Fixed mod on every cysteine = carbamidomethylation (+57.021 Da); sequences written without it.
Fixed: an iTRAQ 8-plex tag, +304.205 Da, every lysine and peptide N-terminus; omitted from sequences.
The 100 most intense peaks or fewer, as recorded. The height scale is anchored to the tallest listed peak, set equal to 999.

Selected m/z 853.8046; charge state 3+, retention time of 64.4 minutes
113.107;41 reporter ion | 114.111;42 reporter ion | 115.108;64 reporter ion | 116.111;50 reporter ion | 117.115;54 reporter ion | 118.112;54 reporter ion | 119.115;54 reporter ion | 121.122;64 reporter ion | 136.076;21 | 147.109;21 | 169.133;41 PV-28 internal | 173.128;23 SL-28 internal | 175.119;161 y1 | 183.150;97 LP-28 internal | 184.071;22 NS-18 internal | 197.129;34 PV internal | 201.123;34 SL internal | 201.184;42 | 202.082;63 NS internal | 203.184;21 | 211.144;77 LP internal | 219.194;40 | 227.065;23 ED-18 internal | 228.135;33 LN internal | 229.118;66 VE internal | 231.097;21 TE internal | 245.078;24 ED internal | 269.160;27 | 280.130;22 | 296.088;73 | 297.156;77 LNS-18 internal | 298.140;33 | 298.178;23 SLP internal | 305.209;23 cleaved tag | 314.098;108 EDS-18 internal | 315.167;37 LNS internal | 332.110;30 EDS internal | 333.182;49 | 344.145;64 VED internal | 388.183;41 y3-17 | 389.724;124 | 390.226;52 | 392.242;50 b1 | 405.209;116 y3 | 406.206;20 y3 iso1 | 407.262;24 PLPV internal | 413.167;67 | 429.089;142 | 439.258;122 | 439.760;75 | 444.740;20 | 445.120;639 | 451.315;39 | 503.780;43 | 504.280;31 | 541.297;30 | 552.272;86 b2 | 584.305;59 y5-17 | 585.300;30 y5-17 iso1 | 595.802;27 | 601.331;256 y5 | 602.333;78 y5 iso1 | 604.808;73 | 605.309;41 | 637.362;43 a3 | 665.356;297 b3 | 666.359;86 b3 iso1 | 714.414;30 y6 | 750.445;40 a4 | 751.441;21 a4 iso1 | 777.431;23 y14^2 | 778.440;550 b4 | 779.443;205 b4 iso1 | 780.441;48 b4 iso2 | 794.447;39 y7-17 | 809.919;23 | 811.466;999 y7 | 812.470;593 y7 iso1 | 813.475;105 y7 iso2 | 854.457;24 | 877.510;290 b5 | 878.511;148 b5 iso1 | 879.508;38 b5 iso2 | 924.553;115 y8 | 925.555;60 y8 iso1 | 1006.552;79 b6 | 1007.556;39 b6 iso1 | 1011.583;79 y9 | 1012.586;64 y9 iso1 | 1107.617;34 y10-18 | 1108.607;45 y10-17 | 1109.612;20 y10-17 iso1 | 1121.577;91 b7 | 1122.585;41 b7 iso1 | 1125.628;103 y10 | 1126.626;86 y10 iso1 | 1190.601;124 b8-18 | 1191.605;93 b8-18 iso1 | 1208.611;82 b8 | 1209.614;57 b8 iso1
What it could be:
1) SCLIVEDSLLNSLPLPVTER (high, 99%)
Formula: C105[13C]7H191N28[15N]O36S
Calculated monoisotopic mass: 2558.3932 Da
Error: -0.5 ppm
Intensity explained: 79%
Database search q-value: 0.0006
Residues whose order the peaks leave open: P16-V17, T18-E19

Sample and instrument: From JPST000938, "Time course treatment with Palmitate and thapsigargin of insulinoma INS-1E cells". organism=Rattus rattus. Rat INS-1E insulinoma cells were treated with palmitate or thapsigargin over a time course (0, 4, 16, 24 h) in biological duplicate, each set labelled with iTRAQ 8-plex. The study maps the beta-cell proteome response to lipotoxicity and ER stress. The sample: material: INS-1E insulinoma cells; strain: INS-1E. For digestion, trypsin was used. Spectra from LTQ Orbitrap Velos, fragmentation method HCD.